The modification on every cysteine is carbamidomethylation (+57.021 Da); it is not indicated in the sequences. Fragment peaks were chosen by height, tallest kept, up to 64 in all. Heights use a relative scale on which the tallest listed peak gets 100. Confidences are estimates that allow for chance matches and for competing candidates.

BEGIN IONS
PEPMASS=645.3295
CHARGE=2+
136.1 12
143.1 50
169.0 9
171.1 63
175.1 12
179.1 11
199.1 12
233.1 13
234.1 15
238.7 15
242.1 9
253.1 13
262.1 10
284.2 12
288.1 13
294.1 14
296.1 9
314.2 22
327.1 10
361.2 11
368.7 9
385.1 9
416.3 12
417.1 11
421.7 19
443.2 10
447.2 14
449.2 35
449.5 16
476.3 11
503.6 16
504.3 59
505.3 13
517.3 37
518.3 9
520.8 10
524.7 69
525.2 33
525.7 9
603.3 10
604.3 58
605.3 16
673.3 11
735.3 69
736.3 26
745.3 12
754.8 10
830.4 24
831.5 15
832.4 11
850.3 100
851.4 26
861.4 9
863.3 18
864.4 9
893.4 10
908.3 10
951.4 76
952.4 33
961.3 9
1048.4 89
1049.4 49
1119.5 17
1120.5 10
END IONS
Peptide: GIAPTDMSGVVSR
Confidence: almost certain, 99%
Calculated monoisotopic mass: 1288.6445 Da
Mass error: -0.1 ppm
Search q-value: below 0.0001
Protein match: Putative sensor protein (Tery_4298, Q10WT1)
Protein positions: 201-213
Protein's organism: Trichodesmium erythraeum
Observed mass: 1288.644 Da
Peaks accounted for: 175.1 y(1), 262.1 y(2), 361.2 y(3), 517.3 y(5), 604.3 y(6), 735.3 y(7), 850.3 y(8), 951.4 y(9), 476.3 y(9)^2, 1048.4 y(10), 524.7 y(10)^2, 1119.5 y(11), 171.1 b(2), 242.1 b(3), 830.4 b(9), 443.2 y(4)-NH3, 143.1 a(2), 745.3 a(8), 518.3 y(5) isotope, 605.3 y(6) isotope, 736.3 y(7) isotope, 831.5 b(9) isotope, 851.4 y(8) isotope, 952.4 y(9) isotope, 1049.4 y(10) isotope, 1120.5 y(11) isotope

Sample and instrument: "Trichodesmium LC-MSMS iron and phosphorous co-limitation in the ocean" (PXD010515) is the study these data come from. The material is from Trichodesmium erythraeum IMS101. Sample details: strain: IMS101. For digestion, trypsin was used. Acquisition was done on Orbitrap Fusion. Fragment masses are of low resolution, good to about 0.5 m/z.